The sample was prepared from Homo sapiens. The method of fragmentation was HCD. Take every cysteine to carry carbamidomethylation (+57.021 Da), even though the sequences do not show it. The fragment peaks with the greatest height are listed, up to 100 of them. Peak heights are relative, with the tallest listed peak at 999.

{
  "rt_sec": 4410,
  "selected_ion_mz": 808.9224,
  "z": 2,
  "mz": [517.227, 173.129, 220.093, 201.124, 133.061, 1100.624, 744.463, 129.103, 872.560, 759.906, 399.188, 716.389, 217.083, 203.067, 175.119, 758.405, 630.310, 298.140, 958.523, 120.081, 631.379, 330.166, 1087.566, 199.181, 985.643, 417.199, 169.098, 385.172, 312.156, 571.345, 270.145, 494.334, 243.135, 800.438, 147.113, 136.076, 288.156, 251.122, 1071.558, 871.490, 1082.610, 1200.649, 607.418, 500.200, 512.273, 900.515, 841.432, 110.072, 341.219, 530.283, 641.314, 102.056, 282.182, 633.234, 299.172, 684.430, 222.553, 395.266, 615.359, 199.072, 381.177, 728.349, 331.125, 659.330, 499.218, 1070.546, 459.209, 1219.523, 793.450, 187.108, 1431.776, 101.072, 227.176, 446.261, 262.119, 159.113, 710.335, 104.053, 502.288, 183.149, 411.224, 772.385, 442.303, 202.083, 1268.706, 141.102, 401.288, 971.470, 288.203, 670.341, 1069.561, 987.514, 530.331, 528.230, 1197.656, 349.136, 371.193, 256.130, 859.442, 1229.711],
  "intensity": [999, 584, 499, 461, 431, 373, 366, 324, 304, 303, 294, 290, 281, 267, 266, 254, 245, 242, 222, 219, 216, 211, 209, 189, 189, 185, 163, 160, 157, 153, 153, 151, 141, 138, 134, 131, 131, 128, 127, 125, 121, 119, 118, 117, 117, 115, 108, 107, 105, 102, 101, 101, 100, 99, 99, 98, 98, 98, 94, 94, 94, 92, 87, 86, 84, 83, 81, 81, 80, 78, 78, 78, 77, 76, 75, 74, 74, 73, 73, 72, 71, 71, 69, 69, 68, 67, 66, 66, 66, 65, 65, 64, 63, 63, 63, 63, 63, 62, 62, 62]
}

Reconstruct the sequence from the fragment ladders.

The precursor's neutral mass is 1615.830 Da, given m/z 808.9224 and charge 2+.

y ions read from the C-terminal end; the starting point is water plus a proton (19.018):
y1 133.061: +114.043 = N
y2 220.093: +87.032 = S
y3 349.136: +129.043 = E
y5 517.227: +168.091 = a gap that may be A + P (this step gives no order)
y6 630.310: +113.083 = L/I
y7 758.405: +128.095 = K
y8 871.490: +113.085 = L/I
y9 958.523: +87.033 = S
y10 1087.566: +129.043 = E
y11 1200.649: +113.083 = L/I
From the final y ion to the full peptide (MH+): 416.19 = an open gap

b series (read from the N-terminus; start 1.007, a proton):
b2 201.124: +200.117 = a gap that may be L/I + S, or T + V (this step gives no order)
b3 288.156: +87.032 = S
b4 417.199: +129.043 = E
b5 530.283: +113.084 = L/I
b6 659.330: +129.047 = E
b8 859.442: +200.112 = a gap that may be L/I + S, or T + V (this step gives no order)
b10 1100.624: +241.182 = a gap that may be K + L/I (this step gives no order)
b12 1268.706: +168.082 = a gap that may be A + P (this step gives no order)
What is left from the last b ion to MH+ less water: 330.12 = an open gap

These steps get as far as {200.117}SELESLKL{168.082}ESN, leaving the gaps open. I and L are not distinguished.

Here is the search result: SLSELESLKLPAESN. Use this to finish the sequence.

SL accounts for the 200.117 gap (calc. 200.116).
PA accounts for the 168.082 gap (calc. 168.090).
Whole peptide: calculated 1615.830 Da, measured 1615.830.

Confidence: 99%
What each peak is: 102.056 = Imm-E, 133.061 = y1, 141.102 = internal PA-CO, 169.098 = internal PA, 173.129 = a2, 199.072 = internal SE-H2O, 201.124 = b2, 202.083 = y2-H2O, 203.067 = y2-NH3, 217.083 = internal SE, 220.093 = y2, 243.135 = internal EL, 270.145 = b3-H2O, 282.182 = internal LPA, 288.156 = b3, 298.140 = internal PAE, 312.156 = internal LSE-H2O, 330.166 = internal LSE, 331.125 = y3-H2O, 349.136 = y3, 371.193 = y7-NH3^2, 385.172 = internal PAES, 399.188 = b4-H2O, 411.224 = internal LPAE, 417.199 = b4, 442.303 = internal SLKL, 459.209 = internal SELE, 499.218 = y5-H2O, 500.200 = y5-NH3, 502.288 = a5, 512.273 = b5-H2O, 517.227 = y5, 530.283 = b5, 630.310 = y6, 641.314 = b6-H2O, 659.330 = b6, 728.349 = b7-H2O, 758.405 = y7, 841.432 = b8-H2O, 859.442 = b8, 871.490 = y8, 958.523 = y9, 1069.561 = y10-H2O, 1070.546 = y10-NH3, 1082.610 = b10-H2O, 1087.566 = y10, 1100.624 = b10, 1200.649 = y11, 1268.706 = b12